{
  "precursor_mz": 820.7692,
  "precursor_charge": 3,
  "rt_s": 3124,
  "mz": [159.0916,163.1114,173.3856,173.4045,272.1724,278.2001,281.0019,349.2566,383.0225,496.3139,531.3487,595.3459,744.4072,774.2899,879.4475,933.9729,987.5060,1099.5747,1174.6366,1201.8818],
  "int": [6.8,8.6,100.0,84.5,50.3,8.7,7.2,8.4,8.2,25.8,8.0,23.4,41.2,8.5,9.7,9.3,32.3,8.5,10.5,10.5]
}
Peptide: VVDPIAPATGGVDPALGWPLFDPR
Certainty: tentative, 60%
Next best: nothing close
Observed mass: 2459.286 Da
Ion assignments: 159.0916 [immonium W], 272.1724 [y2], 595.3459 [b6], 744.4072 [y6], 987.5060 [y8]

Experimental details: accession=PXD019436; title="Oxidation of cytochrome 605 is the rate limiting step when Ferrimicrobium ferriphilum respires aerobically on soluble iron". The sample material stems from Ferrimicrobium acidiphilum DSM 19497. Protease for the digest: trypsin. Instrument = Orbitrap Fusion; fragmentation = HCD.